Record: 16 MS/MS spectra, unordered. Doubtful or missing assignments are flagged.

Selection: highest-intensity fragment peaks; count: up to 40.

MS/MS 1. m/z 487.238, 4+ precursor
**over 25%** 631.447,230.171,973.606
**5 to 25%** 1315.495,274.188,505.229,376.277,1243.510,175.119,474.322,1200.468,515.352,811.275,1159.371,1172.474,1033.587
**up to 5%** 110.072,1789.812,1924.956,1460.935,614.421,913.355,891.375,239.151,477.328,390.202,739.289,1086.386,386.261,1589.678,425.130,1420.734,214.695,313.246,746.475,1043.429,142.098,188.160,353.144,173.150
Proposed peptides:
1) (tmt)-C(cam)DSSPDSAEDVRK(tmt) plus a sodium ion in place of a proton (+21.982 Da), site not determined (fairly confident, 90%)
Peak assignments:
intact tag 230.171
y1 376.277
b1 390.202
int. D(na)SAE 425.130
b2 505.229
y2-NH3 515.352
y3-NH3 614.421
y3 631.447
y4 746.475
b6 913.355
y7 1033.587
a9 1172.474
b9 1200.468
b10 1315.495

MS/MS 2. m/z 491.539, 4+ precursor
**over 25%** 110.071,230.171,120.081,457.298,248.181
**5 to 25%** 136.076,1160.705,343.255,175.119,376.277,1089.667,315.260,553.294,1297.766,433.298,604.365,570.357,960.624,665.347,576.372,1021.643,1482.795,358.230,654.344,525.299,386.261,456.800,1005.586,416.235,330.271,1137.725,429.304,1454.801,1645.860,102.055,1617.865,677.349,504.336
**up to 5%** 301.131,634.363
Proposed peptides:
1) (tmt)-QYSGYLK(tmt)GSGSK(tmt) selected as M+1 (tentative, 50%)
Peak assignments:
imm Y 136.076
intact tag 230.171
b1 358.230
y1 376.277
b4 665.347
y6 1021.643
b10-NH3 1482.795

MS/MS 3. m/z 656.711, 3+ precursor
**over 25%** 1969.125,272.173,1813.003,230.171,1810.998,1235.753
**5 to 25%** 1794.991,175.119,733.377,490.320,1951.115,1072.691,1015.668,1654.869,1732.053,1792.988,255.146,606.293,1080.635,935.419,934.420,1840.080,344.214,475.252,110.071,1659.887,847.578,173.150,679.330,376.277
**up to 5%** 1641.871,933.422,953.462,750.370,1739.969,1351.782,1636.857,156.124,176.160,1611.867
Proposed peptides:
1) EMK(tmt)DYGPAK(tmt)GGK(tmt) (confident, 99%)
Calculated mass: 1967.1119 Da; Intensity explained: 24%
Peak assignments:
intact tag 230.171
y1 376.277
y3 490.320
b4 733.377
y4 847.578
b6 953.462
y6 1015.668
y7 1072.691
y8 1235.753

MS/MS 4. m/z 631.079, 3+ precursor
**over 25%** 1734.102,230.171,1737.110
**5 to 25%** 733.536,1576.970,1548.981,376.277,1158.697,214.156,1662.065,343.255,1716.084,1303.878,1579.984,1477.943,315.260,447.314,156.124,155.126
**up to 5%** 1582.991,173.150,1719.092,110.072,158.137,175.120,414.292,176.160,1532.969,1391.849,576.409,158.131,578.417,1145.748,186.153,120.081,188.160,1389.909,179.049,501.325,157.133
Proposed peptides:
1) (tmt)-LASSPK(tmt)DK(tmt)K(tmt) selected as M+1 (leaning, 80%)
Peak assignments:
intact tag 230.171
a1 315.260
b1 343.255
y1 376.277
b2 414.292
b3 501.325
y2 733.536
y6 1389.909

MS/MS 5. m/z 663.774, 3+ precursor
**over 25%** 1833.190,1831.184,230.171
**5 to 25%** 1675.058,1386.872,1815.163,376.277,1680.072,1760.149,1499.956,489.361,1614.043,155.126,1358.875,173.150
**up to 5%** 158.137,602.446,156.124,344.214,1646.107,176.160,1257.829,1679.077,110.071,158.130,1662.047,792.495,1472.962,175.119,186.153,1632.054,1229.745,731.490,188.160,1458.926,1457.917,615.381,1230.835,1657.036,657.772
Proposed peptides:
1) (tmt)-NAK(tmt)K(tmt)QEIIK(tmt) selected as M+1 (confident, 99%)
Calculated mass: 1987.2965 Da; Intensity explained: 28%
Peak assignments:
intact tag 230.171
b1 344.214
y1 376.277
y2 489.361
y3 602.446
precursor-NH3+++ 657.772
y4 731.490
b5 1257.829
a6 1358.875
b6 1386.872
b7 1499.956

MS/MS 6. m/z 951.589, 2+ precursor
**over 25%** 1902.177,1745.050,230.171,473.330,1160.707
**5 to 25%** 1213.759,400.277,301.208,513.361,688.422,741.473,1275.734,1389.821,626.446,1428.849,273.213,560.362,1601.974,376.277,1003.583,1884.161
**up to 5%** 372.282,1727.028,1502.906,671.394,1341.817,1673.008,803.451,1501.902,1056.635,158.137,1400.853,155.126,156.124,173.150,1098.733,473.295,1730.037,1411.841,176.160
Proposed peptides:
1) (tmt)-AVLIDK(tmt)DQSPK(tmt) selected as M+1 (confident, 99%)
Calculated mass: 1900.1602 Da; Intensity explained: 57%
Peak assignments:
intact tag 230.171
a1 273.213
b1 301.208
a2 372.282
y1 376.277
b2 400.277
int. DK(tmt) 473.295
y2 473.330
b3 513.361
y3 560.362
b4 626.446
y4-NH3 671.394
y4 688.422
b5 741.473
y5 803.451
b6 1098.733
y6 1160.707
b7 1213.759
y7 1275.734
b8 1341.817
a9 1400.853
b9 1428.849
y9 1501.902
y9 iso1 1502.906

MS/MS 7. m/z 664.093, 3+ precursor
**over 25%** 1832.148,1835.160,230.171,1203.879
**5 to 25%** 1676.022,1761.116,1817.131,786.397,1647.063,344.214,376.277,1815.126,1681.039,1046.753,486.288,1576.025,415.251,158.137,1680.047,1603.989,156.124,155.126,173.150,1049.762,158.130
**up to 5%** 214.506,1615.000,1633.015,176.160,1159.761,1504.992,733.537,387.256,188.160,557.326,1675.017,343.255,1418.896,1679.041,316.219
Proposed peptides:
1) (tmt)-NAAANDK(tmt)LK(tmt)K(tmt) selected as M+1 (confident, 99%)
Calculated mass: 1988.2554 Da; Intensity explained: 29%
Peak assignments:
intact tag 230.171
a1 316.219
b1 344.214
y1 376.277
a2 387.256
b2 415.251
b3 486.288
b4 557.326
y2 733.537
b6 786.397
y4 1203.879

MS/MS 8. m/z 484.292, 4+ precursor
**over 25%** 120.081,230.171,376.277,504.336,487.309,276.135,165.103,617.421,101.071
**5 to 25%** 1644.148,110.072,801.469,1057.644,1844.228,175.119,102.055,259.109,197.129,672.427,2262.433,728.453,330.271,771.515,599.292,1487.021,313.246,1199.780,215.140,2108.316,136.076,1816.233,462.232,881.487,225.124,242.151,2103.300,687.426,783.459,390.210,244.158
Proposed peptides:
1) FQNSLK(tmt)ELQLQK(tmt) (fairly confident, 85%)
Calculated mass: 1933.1402 Da; Intensity explained: 65%
Peak assignments:
imm Q 101.071
imm E 102.055
imm F 120.081
intact tag 230.171
int. LQ 242.151
y2-NH3++ 244.158
b2-NH3 259.109
b2 276.135
y1 376.277
y2-NH3 487.309
y2 504.336
y3 617.421
int. NSLK(tmt) 672.427
int. SLK(tmt)E 687.426
y4-NH3 728.453

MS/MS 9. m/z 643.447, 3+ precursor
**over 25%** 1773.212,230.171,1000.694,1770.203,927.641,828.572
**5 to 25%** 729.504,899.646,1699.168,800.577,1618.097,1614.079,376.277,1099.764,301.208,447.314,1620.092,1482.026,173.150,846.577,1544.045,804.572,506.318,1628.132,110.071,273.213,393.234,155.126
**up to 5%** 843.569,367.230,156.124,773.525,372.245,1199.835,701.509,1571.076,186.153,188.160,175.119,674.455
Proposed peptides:
1) (tmt)-AAK(tmt)VVPVK(tmt)AK(tmt) selected as M+1 (confident, 99%)
Calculated mass: 1926.3165 Da; Intensity explained: 49%
Peak assignments:
intact tag 230.171
a1 273.213
b1 301.208
b2 372.245
y1 376.277
y2 447.314
a3 701.509
b3 729.504
a4 800.577
y3 804.572
b4 828.572
a5 899.646
b5 927.641
y5 1000.694
y6 1099.764

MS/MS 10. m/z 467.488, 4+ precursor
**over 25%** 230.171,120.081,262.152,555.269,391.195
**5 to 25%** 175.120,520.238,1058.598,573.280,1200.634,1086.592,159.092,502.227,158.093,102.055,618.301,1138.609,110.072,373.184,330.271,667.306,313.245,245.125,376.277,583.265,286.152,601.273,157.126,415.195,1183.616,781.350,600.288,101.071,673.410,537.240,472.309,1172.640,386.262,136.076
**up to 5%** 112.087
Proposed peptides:
1) EREWQK(tmt)NFEESR (confident, 99%)
Calculated mass: 1865.9223 Da; Intensity explained: 82%
Peak assignments:
imm Q 101.071
a1 102.055
imm R-NH3 112.087
imm F 120.081
y1-NH3 158.093
imm W 159.092
y1 175.120
intact tag 230.171
y2-NH3 245.125
y2 262.152
b2 286.152
y3-H2O 373.184
y3 391.195
b3 415.195
int. K(tmt)N 472.309
y4-H2O 502.227
y4 520.238
a4 573.280
b4-H2O 583.265
int. REWQ 600.288
b4 601.273
y5 667.306
y6 781.350
a6 1058.598
b6 1086.592
y7 1138.609
a7 1172.640
b7-NH3 1183.616
b7 1200.634

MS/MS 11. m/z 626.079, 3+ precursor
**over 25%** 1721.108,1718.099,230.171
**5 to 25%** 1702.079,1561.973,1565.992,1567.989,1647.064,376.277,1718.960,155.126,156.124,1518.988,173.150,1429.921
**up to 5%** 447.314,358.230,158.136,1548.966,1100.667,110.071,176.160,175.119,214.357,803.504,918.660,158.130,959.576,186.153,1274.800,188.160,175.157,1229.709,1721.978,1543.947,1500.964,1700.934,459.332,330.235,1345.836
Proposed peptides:
1) (tmt)-QNK(tmt)ELK(tmt)AK(tmt) selected as M+1 (leaning, 80%)
Peak assignments:
intact tag 230.171
a1 330.235
b1 358.230
y1 376.277
y2 447.314
y4++ 459.332
y7-NH3 1500.964

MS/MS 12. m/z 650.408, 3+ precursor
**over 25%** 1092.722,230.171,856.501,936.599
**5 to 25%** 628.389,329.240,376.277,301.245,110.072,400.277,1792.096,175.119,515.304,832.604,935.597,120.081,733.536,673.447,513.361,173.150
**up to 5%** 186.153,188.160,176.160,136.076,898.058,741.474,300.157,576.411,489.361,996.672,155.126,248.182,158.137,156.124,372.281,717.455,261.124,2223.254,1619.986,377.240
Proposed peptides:
1) (tmt)-VALDLDPYVK(tmt)K(tmt) selected as M+1 (confident, 99%)
Calculated mass: 1947.2013 Da; Intensity explained: 70%
Peak assignments:
imm Y 136.076
intact tag 230.171
int. PY 261.124
int. ALD 300.157
a1 301.245
b1 329.240
a2 372.281
y1 376.277
b2 400.277
b3 513.361
b4 628.389
int. PYVK(tmt) 717.455
y2 733.536
b5 741.474
y3 832.604
b6 856.501
y5 1092.722
y10 1619.986

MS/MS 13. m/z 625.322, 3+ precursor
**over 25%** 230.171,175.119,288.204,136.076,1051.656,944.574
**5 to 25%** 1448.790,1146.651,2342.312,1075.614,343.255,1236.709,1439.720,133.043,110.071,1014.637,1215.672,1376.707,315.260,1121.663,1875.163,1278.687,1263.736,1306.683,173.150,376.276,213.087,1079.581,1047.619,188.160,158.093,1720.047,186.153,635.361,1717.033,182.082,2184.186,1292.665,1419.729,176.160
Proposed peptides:
1) (tmt)-HGK(tmt)YMAC(cam)C(cam)LLY (confident, 99%)
Calculated mass: 1872.9454 Da; Intensity explained: 40%
Peak assignments:
imm H 110.071
imm C(cam) 133.043
imm Y 136.076
y1 182.082
intact tag 230.171
b4 944.574
a5 1047.619
b5 1075.614
b6 1146.651
a7 1278.687
b7 1306.683

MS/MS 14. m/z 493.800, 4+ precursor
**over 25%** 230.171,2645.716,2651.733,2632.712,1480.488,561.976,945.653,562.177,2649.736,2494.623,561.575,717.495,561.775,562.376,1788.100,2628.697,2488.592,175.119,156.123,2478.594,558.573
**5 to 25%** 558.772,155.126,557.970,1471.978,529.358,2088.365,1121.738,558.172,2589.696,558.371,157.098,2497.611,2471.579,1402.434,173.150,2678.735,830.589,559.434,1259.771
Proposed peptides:
1) SPGNK(tmt)SDNIK(tmt)PK(tmt) (tentative, 45%)
Peak assignments:
a2 157.098
intact tag 230.171
y5++ 529.358
y3 830.589
y7 1259.771
y10 1788.100

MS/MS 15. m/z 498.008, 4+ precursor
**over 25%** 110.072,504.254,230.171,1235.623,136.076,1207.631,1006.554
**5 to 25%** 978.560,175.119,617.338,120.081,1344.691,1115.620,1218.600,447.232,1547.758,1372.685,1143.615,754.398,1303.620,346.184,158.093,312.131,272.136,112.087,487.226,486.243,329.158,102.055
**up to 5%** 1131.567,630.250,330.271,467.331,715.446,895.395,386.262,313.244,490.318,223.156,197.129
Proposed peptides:
1) NDERDTFK(tmt)HLGTGNR (confident, 99%)
Calculated mass: 1988.0027 Da; Intensity explained: 73%
Peak assignments:
imm E 102.055
imm H 110.072
imm R-NH3 112.087
imm F 120.081
y1-NH3 158.093
y1 175.119
intact tag 230.171
y2-NH3 272.136
y3-NH3 329.158
y3 346.184
y4 447.232
y5-H2O 486.243
y5-NH3 487.226
y5 504.254
y6 617.338
b5 630.250
y7 754.398
a8 1207.631
b8-NH3 1218.600
b8 1235.623
a9 1344.691
b9 1372.685

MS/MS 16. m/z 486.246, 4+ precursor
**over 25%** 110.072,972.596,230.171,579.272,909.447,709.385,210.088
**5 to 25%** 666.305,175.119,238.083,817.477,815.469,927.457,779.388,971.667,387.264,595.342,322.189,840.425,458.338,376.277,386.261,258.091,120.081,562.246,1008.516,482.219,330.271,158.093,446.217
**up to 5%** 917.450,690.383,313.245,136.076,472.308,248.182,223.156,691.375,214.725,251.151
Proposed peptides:
1) (tmt)-HK(succ)NMSVHLSPC(cam)FR (fairly confident, 90%)
Calculated mass: 1940.9552 Da; Intensity explained: 62%
Peak assignments:
imm H 110.072
imm F 120.081
y1-NH3 158.093
y1 175.119
int. HL-CO 223.156
intact tag 230.171
int. HL 251.151
int. PC(cam) 258.091
y2 322.189
y3 482.219
y4-NH3 562.246
y4 579.272
b2 595.342
y5 666.305
b3-H2O 691.375
b3 709.385
y6 779.388
b4 840.425
b5-H2O 909.447
b5 927.457
b6-H2O 1008.516

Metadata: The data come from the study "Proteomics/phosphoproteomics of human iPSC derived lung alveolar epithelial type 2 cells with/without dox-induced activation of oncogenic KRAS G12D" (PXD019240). The sample under study is from Homo sapiens. Enzymatic digestion was performed using trypsin. Acquired on Q Exactive HF-X. Fragments with a clear isotope pattern were recalculated as singly charged ions.